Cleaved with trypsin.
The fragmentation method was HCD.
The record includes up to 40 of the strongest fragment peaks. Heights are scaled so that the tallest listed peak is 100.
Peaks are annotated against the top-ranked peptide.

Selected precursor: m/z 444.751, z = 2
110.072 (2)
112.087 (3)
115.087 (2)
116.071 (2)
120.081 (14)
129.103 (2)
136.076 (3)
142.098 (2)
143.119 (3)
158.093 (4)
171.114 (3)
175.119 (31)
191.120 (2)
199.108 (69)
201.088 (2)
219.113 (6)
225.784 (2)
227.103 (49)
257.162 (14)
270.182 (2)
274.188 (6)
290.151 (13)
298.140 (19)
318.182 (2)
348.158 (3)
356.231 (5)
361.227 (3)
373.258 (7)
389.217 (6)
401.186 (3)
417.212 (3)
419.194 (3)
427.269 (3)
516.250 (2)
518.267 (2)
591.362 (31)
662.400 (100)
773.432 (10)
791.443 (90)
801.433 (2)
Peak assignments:
| m/z | ion |
|---|---|
| 175.119 | y1 |
| 274.188 | y2 |
| 373.258 | y3 |
| 591.362 | y5 |
| 662.400 | y6 |
| 791.443 | y7 |
| 227.103 | b2 |
| 298.140 | b3 |
| 516.250 | b5 |
| 158.093 | y1-NH3 |
| 257.162 | y2-NH3 |
| 356.231 | y3-NH3 |
| 427.269 | y4-NH3 |
| 773.432 | y7-H2O |
| 199.108 | a2 |
| 143.119 | internal-AV-CO |
| 171.114 | internal-AV |
| 191.120 | internal-AF-CO |
| 201.088 | internal-EA |
| 219.113 | internal-AF |
| 270.182 | internal-AVV |
| 290.151 | internal-AFA |
| 318.182 | internal-FAV |
| 348.158 | internal-EAF |
| 389.217 | internal-AFAV |
| 419.194 | internal-EAFA |
| 112.087 | immonium R-NH3 |
| 120.081 | immonium F |
Matches:
1) PEAFAVVR 0.99
Modified residues: none
Share of listed intensity explained: 95%
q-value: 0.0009
Precursor neutral mass: 887.487 Da
Termini: one end was not made by the enzyme